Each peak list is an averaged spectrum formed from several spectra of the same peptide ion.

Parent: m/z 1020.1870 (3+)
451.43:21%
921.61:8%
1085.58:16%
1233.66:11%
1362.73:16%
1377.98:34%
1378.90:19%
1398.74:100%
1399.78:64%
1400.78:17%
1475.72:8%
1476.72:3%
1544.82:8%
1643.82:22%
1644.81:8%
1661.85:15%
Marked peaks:
y1 451.43
y10 1398.74
b8 1085.58
y10 M+1 1399.78
Leading candidate: [iTRAQ8plex]-TGYTGEDGFEISVPDEHAVDLAK[iTRAQ8plex]
Chance of being right: 0.60

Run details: Organism: Arabidopsis thaliana. The experiment used CID for fragmentation. MS2 resolution: low (0.5 m/z tolerance).